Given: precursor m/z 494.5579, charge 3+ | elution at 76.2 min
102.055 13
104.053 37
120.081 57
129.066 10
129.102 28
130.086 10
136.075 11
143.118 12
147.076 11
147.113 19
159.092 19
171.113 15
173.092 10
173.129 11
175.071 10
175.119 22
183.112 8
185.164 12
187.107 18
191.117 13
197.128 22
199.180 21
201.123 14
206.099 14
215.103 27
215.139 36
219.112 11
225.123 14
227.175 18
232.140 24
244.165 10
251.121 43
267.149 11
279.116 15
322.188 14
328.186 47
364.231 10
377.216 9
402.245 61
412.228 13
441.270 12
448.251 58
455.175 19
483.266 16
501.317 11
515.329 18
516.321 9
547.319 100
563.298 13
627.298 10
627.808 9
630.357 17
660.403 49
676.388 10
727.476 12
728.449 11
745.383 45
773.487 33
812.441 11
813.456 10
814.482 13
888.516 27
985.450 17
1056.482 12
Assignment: MFFASDNWAGAHK
Confidence in the match: 99%
Competing matches: none found
Mods: none
Calculated monoisotopic mass: 1480.6558 Da
Intensity explained: 22%
Cleavages seen: 6 of 12
Neutral mass: 1480.652 Da
Order not fixed by the main ion series: M1-F2, S5-W8, G10-H12
Ions assigned: 104.053 [immonium M], 120.081 [immonium F], 129.102 [y1-H2O], 130.086 [y1-NH3], 147.113 [y1], 159.092 [immonium W], 251.121 [a2], 267.149 [y2-NH3], 279.116 [b2], 412.228 [y4], 483.266 [y5], 985.450 [y9], 1056.482 [y10]
Probable second peptide in the scan: VDLLVATTR (2+, m/z 494.29): 175.119 [y1], 215.103 [b2], 328.186 [b3], 377.216 [y3], 441.270 [b4], 448.251 [y4], 547.319 [y5], 660.403 [y6], 773.487 [y7], 888.516 [y8]

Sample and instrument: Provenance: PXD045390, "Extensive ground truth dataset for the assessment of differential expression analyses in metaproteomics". Protease used: trypsin. MS2 spectra: HCD, acquired on Orbitrap Exploris 480.